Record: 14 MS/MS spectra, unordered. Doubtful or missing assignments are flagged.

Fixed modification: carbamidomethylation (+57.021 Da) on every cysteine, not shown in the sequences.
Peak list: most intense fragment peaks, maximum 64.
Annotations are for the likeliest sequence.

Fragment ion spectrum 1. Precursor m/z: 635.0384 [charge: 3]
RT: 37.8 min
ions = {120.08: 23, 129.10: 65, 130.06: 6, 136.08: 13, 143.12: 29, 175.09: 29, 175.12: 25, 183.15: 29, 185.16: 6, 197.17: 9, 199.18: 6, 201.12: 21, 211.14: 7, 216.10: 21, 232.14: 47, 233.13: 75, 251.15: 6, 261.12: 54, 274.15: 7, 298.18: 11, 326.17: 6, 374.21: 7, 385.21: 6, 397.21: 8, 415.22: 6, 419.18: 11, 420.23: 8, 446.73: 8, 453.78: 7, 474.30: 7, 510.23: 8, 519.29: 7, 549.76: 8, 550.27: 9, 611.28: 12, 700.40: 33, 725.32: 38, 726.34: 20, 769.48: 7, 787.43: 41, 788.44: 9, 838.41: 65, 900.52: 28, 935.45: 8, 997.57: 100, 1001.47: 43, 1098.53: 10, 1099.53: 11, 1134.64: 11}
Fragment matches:
175.12 → y1 +R
474.30 → y4 +VIS
700.40 → y6 +PE
787.43 → y7 +S
900.52 → y8 +L
997.57 → y9 +P
769.48 → b7
453.78 → b8++ +H
385.21 → y7-H2O++
298.18 → int. PLS
415.22 → int. DVTV
ID: KLDVTVLHPLSPEVISR
Estimated confidence: fairly confident, 90%
Precursor neutral mass: 1902.093 Da | Residues whose order the peaks leave open: K1-L7, P12-E13, V14-S16

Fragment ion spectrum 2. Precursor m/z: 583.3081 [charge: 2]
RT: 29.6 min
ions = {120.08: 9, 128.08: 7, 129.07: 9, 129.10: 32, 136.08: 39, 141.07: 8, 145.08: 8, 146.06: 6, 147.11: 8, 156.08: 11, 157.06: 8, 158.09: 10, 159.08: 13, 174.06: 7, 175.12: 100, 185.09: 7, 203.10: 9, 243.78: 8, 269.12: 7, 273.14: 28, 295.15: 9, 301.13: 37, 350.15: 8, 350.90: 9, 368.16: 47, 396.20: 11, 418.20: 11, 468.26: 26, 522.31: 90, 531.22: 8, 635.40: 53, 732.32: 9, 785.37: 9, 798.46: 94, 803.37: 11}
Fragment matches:
175.12 → y1 +R
522.31 → y4 +PIH
635.40 → y5 +L
798.46 → y6 +Y
468.26 → y7++ +H
368.16 → b3 +TEH
531.22 → b4 +Y
158.09 → y1-NH3
295.15 → y2-NH3
350.15 → b3-H2O
203.10 → a2
273.14 → int. HY-CO
301.13 → int. HY
136.08 → immonium Y
ID: TEHYLPIHR
Estimated confidence: confident, 99%
Precursor neutral mass: 1164.602 Da | Residues whose order the peaks leave open: T1-E2, P6-H8

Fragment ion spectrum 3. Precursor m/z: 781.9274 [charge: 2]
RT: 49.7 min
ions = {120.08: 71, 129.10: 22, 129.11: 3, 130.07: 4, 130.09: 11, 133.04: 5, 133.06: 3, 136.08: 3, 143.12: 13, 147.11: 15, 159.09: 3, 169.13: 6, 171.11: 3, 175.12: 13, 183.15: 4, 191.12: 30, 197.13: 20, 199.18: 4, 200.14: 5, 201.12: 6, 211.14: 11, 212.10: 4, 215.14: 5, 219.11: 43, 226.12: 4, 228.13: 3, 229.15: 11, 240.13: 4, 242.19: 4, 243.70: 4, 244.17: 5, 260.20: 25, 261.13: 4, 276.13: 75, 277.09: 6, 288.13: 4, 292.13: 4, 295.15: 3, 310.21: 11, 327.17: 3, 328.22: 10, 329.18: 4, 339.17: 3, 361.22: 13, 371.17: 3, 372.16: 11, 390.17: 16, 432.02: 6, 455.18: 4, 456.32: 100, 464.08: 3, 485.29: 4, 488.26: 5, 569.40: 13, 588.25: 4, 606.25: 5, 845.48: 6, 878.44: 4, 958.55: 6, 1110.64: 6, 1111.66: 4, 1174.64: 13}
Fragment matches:
147.11 → y1 +K
260.20 → y2 +L
456.32 → y4 +PV
569.40 → y5 +I
845.48 → y7 +M(+15.99)E
1174.64 → y10 +SEI
219.11 → b2 +FA
276.13 → b3 +G
129.10 → y1-H2O
130.09 → y1-NH3
242.19 → y2-H2O
1110.64 → y10-CH4SO
191.12 → a2
143.12 → int. GL-CO
169.13 → int. PV-CO
171.11 → int. GL
183.15 → int. IP-CO
197.13 → int. PV
201.12 → int. LS
211.14 → int. IP
261.13 → int. IM(+15.99)
277.09 → int. M(+15.99)E
310.21 → int. IPV
329.18 → int. AGLS
372.16 → int. EIM(+15.99)-H2O
390.17 → int. EIM(+15.99)
120.08 → immonium F
ID: FAGLSEIM(+15.99)EIPVLK
Estimated confidence: confident, 99%
Precursor neutral mass: 1561.840 Da | Residues whose order the peaks leave open: F1-A2, S5-I7, M8-E9, P11-V12

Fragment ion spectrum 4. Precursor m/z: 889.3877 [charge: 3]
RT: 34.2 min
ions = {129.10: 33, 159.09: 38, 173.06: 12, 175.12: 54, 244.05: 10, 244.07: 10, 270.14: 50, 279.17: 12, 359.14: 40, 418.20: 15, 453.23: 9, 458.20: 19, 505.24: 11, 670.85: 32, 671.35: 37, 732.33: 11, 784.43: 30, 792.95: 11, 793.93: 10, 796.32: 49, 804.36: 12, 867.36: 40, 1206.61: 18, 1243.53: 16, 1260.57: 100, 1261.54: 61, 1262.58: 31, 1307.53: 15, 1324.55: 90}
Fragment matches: none
ID: unidentified
Precursor neutral mass: 2665.141 Da

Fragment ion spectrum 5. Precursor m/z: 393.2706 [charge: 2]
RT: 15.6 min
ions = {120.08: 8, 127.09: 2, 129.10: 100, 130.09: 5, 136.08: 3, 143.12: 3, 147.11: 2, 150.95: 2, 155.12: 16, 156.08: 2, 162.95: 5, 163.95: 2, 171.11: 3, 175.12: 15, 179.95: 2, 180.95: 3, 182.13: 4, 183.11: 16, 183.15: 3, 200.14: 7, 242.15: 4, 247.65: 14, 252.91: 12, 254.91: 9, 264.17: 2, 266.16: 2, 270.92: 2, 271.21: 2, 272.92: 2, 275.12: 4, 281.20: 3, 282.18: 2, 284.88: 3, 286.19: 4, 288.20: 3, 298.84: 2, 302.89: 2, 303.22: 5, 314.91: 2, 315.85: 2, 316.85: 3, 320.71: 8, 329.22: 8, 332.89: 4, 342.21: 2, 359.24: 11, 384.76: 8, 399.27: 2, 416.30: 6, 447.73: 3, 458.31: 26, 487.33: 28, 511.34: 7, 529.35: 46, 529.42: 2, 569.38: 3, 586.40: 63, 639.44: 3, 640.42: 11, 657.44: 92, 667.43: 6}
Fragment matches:
147.11 → y1 +K
303.22 → y2 +R
416.30 → y3 +I
487.33 → y4 +A
586.40 → y5 +V
657.44 → y6 +A
329.22 → y6++
200.14 → b2 +KA
639.44 → b6
129.10 → y1-H2O
130.09 → y1-NH3
286.19 → y2-NH3
399.27 → y3-NH3
569.38 → y5-NH3
640.42 → y6-NH3
320.71 → y6-NH3++
182.13 → b2-H2O
183.11 → b2-NH3
281.20 → b3-H2O
282.18 → b3-NH3
271.21 → a3
384.76 → parent-NH3++
143.12 → int. AV-CO
171.11 → int. AV
242.15 → int. AVA
ID: KAVAIRK
Estimated confidence: confident, 98%
Precursor neutral mass: 784.527 Da | Residues whose order the peaks leave open: none

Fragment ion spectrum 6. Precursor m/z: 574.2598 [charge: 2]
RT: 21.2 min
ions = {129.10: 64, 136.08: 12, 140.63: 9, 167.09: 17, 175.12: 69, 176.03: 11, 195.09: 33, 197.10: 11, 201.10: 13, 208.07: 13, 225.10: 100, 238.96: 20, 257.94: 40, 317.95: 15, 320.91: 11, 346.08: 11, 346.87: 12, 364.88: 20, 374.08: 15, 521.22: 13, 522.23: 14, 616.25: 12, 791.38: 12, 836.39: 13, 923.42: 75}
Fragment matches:
175.12 → y1 +R
836.39 → y7
923.42 → y8 +S
225.10 → b2 +SH
522.23 → y9-NH3++
197.10 → a2
ID: SHSEADQFAR
Estimated confidence: leaning, 80%
Precursor neutral mass: 1146.505 Da

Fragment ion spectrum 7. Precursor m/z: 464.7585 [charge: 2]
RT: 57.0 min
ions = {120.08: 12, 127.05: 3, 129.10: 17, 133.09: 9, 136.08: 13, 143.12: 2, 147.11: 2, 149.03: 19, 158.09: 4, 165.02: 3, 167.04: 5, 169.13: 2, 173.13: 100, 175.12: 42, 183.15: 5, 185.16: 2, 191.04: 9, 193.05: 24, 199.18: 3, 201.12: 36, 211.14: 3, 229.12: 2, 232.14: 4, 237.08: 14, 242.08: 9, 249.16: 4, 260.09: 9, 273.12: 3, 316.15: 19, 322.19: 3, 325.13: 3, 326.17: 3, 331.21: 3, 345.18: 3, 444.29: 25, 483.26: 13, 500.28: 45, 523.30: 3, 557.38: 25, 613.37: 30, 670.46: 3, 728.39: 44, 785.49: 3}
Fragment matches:
175.12 → y1 +R
500.28 → y4 +PLD
613.37 → y5 +I
728.39 → y6 +D
201.12 → b2 +TV
316.15 → b3 +D
158.09 → y1-NH3
273.12 → y2-NH3
483.26 → y4-NH3
173.13 → a2
183.15 → int. IP-CO
211.14 → int. IP
229.12 → int. DI
326.17 → int. DIP
ID: TVDIPLDR
Estimated confidence: leaning, 65%
Precursor neutral mass: 927.502 Da

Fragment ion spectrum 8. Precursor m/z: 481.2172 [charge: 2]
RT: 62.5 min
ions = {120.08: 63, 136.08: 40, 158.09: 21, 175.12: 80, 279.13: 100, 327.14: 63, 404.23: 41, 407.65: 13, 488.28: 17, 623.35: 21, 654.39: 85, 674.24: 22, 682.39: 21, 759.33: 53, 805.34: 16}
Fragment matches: none
ID: not identified
Precursor neutral mass: 960.420 Da

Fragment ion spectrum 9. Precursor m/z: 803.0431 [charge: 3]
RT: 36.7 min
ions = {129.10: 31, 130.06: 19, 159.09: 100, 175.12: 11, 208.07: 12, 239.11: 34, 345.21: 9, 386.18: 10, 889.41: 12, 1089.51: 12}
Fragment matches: none
ID: no reliable match
Precursor neutral mass: 2406.107 Da

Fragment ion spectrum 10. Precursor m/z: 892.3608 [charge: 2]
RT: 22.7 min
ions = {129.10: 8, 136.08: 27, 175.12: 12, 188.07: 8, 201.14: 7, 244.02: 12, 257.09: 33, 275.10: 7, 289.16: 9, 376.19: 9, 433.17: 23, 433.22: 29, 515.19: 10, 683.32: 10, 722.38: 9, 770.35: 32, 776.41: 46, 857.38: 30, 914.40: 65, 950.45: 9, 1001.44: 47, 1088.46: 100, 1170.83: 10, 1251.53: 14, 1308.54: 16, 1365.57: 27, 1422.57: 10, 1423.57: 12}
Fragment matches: none
ID: unassigned
Precursor neutral mass: 1782.707 Da

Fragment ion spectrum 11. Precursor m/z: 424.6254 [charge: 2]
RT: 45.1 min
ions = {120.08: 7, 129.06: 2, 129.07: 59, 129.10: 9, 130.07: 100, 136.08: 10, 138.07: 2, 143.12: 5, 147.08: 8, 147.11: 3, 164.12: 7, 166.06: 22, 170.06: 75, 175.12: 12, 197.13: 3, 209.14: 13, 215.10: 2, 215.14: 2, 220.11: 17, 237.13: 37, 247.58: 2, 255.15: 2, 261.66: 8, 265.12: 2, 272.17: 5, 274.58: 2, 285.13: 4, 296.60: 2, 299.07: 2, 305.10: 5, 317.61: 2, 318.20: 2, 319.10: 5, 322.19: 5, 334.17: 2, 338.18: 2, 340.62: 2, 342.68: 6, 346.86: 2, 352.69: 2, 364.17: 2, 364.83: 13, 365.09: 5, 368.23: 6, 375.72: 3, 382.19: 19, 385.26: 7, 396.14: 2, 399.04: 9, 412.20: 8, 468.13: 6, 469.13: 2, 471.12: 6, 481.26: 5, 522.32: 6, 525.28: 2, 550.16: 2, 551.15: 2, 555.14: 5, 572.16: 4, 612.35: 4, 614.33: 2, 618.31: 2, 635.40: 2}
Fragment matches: none
ID: unknown
Precursor neutral mass: 847.236 Da

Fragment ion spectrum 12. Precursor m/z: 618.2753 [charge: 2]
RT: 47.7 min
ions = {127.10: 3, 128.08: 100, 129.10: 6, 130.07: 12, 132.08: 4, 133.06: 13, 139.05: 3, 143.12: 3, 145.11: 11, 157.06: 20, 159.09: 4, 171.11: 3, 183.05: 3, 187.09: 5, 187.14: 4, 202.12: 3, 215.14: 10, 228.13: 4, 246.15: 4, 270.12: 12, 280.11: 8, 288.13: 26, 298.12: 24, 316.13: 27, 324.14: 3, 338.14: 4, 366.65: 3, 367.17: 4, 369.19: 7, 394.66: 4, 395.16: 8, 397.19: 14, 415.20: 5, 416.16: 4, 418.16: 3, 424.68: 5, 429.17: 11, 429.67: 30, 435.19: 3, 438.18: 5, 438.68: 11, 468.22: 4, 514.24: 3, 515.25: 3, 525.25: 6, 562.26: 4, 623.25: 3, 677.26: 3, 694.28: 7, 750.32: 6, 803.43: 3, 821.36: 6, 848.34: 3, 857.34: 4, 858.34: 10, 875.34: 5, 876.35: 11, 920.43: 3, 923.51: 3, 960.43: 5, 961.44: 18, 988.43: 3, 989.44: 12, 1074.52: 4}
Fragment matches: none
ID: no peptide assigned
Precursor neutral mass: 1234.536 Da

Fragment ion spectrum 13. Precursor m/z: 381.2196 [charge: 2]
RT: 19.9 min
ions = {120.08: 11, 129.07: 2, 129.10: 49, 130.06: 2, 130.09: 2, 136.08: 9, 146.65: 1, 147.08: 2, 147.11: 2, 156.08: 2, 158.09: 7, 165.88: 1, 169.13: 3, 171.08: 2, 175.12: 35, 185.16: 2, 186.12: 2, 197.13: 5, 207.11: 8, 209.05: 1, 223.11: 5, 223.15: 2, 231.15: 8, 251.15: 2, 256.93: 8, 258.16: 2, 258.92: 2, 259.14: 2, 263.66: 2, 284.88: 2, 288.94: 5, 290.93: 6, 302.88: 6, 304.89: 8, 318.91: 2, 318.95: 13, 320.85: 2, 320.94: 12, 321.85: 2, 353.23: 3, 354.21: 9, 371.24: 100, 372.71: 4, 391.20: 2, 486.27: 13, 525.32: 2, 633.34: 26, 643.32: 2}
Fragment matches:
175.12 → y1 +R
633.34 → y6
186.12 → b2 +KG
371.24 → b4 +KG
486.27 → b5 +D
158.09 → y1-NH3
353.23 → b4-H2O
354.21 → b4-NH3
372.71 → parent-NH3++
ID: KGKGDTR
Estimated confidence: tentative, 50%
Precursor neutral mass: 760.425 Da

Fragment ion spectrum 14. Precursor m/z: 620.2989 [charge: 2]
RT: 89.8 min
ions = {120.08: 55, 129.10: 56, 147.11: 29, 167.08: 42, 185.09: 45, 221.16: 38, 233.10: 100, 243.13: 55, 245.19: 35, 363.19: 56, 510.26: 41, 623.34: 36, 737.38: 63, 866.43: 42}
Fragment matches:
147.11 → y1 +K
363.19 → y3 +SE
510.26 → y4 +F
623.34 → y5 +L
737.38 → y6 +N
866.43 → y7 +E
129.10 → y1-H2O
233.10 → a2
243.13 → int. LE
120.08 → immonium F
ID: EMLENLFSEK
Estimated confidence: confident, 98%
Precursor neutral mass: 1238.583 Da | Residues whose order the peaks leave open: E1-L3, S8-E9

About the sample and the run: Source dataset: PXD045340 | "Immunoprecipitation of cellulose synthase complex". Sample from Arabidopsis thaliana. Sample conditions: material: seedlings; genotype: expressing LTi6b-GFP; treatment: control bait LTi6b-GFP; time: 10 days old; extract: GFP-Trap immunoprecipitation, on-bead trypsin digest. Digestion: trypsin. Precursors were fragmented using HCD; instrument: Q Exactive.